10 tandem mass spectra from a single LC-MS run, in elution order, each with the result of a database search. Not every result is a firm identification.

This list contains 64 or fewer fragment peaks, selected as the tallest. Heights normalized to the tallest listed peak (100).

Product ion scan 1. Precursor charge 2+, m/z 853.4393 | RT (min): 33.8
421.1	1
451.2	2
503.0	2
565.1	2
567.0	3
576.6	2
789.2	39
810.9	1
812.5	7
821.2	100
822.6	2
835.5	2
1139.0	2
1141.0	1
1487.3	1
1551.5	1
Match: [+304.2071]-M[+15.9949]DAQEM[+15.9949]VNK[+304.2071] [0.65]
Measured neutral mass: 1704.864 Da
Assignments: 451.2 (y1), 565.1 (y2), 567.0 (b2)

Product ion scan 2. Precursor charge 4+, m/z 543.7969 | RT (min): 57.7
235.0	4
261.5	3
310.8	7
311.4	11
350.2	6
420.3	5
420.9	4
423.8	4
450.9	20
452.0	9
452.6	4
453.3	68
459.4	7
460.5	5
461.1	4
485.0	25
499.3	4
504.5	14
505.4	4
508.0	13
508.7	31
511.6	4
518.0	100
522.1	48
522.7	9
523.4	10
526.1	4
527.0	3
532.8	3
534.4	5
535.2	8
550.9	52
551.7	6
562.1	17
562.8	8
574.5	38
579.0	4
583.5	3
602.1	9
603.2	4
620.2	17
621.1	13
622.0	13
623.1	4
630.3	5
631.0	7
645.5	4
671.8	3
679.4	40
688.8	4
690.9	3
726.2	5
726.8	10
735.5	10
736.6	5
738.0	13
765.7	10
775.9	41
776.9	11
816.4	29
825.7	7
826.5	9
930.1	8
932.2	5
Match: no confident match
Measured neutral mass: 2171.158 Da

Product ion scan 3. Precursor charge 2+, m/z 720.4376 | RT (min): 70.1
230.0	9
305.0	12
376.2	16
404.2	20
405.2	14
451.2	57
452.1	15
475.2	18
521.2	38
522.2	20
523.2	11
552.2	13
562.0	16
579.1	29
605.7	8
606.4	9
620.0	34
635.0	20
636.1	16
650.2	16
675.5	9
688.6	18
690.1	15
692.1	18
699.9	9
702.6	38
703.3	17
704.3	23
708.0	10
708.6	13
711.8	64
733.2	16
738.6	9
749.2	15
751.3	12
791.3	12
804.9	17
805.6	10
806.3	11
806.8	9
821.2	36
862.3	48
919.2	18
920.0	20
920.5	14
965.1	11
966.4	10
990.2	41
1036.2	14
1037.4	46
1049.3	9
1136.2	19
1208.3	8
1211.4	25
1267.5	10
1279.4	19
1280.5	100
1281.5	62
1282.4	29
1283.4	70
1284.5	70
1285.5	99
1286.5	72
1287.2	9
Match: [+304.2071]-VASQDLAK[+304.2071] [0.80]
Measured neutral mass: 1438.861 Da
Assignments: 451.2 (y1), 404.2 (b1), 475.2 (b2), 562.0 (b3), 690.1 (b4), 733.2 (y4-NH3), 376.2 (a1), 452.1 (y1 iso1)

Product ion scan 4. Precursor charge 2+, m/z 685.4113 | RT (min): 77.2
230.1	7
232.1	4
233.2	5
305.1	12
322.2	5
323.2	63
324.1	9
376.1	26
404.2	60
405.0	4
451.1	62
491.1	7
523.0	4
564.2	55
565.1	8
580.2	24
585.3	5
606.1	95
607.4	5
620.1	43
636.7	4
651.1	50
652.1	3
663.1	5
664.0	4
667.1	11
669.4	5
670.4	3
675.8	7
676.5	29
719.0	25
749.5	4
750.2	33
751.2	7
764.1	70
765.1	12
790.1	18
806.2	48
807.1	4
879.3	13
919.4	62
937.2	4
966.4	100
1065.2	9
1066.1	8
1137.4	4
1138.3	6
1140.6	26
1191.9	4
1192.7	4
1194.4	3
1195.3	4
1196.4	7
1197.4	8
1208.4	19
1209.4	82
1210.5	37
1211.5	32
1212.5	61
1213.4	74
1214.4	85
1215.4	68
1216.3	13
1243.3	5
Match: [+304.2071]-VSDIAEK[+304.2071] [0.85]
Modifications: a TMTpro tag on the N-terminus and a TMTpro tag on K7
Precursor error: -2.1 ppm
Intensity explained: 42%
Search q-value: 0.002
Measured neutral mass: 1368.808 Da
Stretches of unproven order: none
Assignments: 451.1 (y1), 580.2 (y2), 651.1 (y3), 764.1 (y4), 879.3 (y5), 966.4 (y6), 404.2 (b1), 491.1 (b2), 606.1 (b3), 719.0 (b4), 790.1 (b5), 919.4 (b6), 376.1 (a1), 676.5 (p-H2O++), 405.0 (b1 iso1), 652.1 (y3 iso1), 765.1 (y4 iso1)

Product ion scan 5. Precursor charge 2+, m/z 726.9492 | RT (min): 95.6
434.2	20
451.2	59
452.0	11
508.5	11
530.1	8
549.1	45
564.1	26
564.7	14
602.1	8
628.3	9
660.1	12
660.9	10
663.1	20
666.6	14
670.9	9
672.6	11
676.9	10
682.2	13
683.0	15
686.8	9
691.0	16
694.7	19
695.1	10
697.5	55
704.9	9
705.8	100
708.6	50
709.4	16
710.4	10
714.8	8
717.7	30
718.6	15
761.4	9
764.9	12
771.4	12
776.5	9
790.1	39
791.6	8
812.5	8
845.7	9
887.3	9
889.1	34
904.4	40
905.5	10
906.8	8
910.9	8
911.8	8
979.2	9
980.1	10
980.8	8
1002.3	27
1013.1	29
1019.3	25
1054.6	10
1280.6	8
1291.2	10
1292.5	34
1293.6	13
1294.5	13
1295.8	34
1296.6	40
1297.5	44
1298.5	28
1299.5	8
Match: [+304.2071]-EDQIVIK[+304.2071] [0.85]
Modifications: a TMTpro tag on the N-terminus and a TMTpro tag on K7
Precursor error: -0.4 ppm
Intensity explained: 32%
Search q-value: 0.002
Measured neutral mass: 1451.884 Da
Stretches of unproven order: none
Assignments: 451.2 (y1), 564.1 (y2), 663.1 (y3), 776.5 (y4), 904.4 (y5), 1019.3 (y6), 549.1 (b2), 676.9 (b3), 790.1 (b4), 889.1 (b5), 1002.3 (b6), 660.1 (b3-NH3), 717.7 (p-H2O++), 452.0 (y1 iso1), 905.5 (y5 iso1)

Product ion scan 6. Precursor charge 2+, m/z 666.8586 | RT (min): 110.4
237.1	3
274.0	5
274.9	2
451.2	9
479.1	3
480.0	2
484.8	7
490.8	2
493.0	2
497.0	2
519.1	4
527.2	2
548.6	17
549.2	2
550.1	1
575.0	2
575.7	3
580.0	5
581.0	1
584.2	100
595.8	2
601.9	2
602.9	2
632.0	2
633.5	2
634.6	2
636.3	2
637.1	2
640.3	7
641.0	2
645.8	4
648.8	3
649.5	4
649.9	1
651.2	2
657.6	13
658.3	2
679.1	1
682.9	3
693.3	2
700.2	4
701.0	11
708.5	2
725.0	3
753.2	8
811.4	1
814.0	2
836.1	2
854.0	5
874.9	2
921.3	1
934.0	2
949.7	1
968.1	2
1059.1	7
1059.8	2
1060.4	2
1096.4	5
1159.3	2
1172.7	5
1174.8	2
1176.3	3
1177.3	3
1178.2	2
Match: [+42.0106]-MTHDLIEK[+304.2071] [0.75]
Measured neutral mass: 1331.703 Da
Assignments: 451.2 (y1), 640.3 (b5), 753.2 (b6), 657.6 (p-H2O++)

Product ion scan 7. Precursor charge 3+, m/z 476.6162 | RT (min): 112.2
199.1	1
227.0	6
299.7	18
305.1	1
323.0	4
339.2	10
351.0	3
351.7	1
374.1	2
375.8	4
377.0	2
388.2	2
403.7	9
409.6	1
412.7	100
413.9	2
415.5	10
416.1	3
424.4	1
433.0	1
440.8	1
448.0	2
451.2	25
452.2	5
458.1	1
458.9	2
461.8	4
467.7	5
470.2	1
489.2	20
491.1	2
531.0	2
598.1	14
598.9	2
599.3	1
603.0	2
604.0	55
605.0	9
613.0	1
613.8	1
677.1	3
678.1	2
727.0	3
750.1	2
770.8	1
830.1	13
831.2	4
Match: [+304.2071]-EGLPEFK[+304.2071] [0.75]
Measured neutral mass: 1426.827 Da
Assignments: 451.2 (y1), 598.1 (y2), 299.7 (y2++), 727.0 (y3), 412.7 (y4++), 604.0 (b3), 351.0 (b4++), 830.1 (b5), 415.5 (b5++), 489.2 (b6++), 403.7 (y4-H2O++), 452.2 (y1 iso1), 605.0 (b3 iso1), 831.2 (b5 iso1)

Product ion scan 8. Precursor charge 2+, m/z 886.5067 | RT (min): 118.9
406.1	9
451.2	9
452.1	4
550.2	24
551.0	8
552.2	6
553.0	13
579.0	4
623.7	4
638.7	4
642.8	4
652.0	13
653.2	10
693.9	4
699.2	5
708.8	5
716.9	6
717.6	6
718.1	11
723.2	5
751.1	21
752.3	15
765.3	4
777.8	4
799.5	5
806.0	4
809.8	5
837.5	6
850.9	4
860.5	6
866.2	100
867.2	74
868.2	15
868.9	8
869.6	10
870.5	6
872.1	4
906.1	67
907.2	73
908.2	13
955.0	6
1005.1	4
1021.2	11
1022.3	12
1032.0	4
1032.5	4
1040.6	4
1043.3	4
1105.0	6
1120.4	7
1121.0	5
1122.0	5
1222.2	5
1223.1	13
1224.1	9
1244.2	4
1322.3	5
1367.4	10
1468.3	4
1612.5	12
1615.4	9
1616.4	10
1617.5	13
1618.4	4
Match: [+304.2071]-TFVVDPSGDVK[+304.2071] [0.85]
Modifications: a TMTpro tag on the N-terminus and a TMTpro tag on K11
Precursor error: -1.4 ppm
Intensity explained: 40%
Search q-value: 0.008
Taxon: Bacillus phage
Measured neutral mass: 1770.999 Da
Stretches of unproven order: P6-D9
Assignments: 451.2 (y1), 550.2 (y2), 906.1 (y6), 1021.2 (y7), 1120.4 (y8), 406.1 (b1), 553.0 (b2), 652.0 (b3), 751.1 (b4), 866.2 (b5), 1222.2 (b9), 723.2 (a4), 1022.3 (a7), 452.1 (y1 iso1), 551.0 (y2 iso1)

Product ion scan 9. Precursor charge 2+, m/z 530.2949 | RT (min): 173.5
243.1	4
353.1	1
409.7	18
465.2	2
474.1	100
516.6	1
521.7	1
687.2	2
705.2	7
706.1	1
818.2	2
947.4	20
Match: unassigned
Measured neutral mass: 1058.575 Da

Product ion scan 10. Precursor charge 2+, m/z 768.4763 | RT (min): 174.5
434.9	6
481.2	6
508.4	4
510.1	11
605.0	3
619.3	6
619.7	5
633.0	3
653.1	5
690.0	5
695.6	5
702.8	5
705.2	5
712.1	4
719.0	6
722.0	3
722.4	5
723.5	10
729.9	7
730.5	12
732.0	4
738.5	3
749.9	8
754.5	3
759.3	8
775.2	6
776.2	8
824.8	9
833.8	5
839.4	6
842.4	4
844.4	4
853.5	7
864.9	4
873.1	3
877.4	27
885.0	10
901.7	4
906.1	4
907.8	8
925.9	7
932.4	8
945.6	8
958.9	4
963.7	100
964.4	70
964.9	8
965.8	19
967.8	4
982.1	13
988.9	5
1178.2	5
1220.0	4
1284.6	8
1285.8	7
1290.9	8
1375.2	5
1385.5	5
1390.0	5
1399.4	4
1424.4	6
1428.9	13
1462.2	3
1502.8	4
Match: unassigned
Measured neutral mass: 1534.938 Da

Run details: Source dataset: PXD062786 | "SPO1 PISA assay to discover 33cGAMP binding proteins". Organism(s): Bacillus phage SPO1. The study asks which proteins in Bacillus phage SPO1-infected cell lysate bind the bacterial immune signal 3′3′-cGAMP, as part of discovering the anti-CBASS protein Acb4. Lysates were incubated with buffer, 3′3′-cGAMP or 3′3′-cGG, heated across a temperature gradient, and the soluble proteins were compared by TMT-multiplexed proteome integral solubility alteration (PISA) proteomics. Sample conditions: material: phage-infected cell lysate; extract: soluble protein after heat treatment (PISA); multiplexed conditions: buffer control, 3′3′-cGAMP 200 µM, 3′3′-cGG 200 µM; heat gradient 48–58 °C. Digestion: trypsin. Mass spectrometer Orbitrap Eclipse, fragmentation CID. Low-resolution MS/MS; allow 0.5 m/z on fragment masses.